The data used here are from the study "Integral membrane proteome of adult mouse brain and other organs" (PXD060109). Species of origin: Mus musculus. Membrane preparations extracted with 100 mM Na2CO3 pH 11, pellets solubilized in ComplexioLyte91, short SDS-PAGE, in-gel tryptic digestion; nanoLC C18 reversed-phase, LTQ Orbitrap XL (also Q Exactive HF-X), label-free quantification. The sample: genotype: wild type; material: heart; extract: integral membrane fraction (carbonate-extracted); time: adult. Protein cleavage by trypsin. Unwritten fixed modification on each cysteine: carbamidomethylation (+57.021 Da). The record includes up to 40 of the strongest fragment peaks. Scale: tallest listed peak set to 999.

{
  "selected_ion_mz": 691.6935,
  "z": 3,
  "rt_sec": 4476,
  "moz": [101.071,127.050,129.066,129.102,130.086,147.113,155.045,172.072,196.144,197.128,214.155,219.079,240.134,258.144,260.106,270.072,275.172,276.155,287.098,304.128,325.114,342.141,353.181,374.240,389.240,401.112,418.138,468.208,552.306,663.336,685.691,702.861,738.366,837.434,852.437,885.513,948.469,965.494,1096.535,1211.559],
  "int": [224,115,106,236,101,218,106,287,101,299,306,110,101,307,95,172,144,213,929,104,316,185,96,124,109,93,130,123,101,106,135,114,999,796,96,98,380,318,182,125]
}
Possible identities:
#1 QIQDAIDM(ox)EKAQQALVQK (0.90)
Elemental formula: C87H149N25O31S
Calculated monoisotopic mass: 2072.0572 Da
Matched intensity: 26%
Backbone bonds with an ion: 6 of 17
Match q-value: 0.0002
Precursor neutral mass: 2072.059 Da
Matched peaks:
- a1, 101.071
- y1-H2O, 129.102
- y1-NH3, 130.086
- y1, 147.113
- a2, 214.155
- y2-NH3, 258.144
- y2, 275.172
- b3-NH3, 353.181
- y3, 374.240
- b4-NH3, 468.208
- parent-H2O³⁺, 685.691
- y12²⁺, 702.861
- y15²⁺, 852.437
- y8, 885.513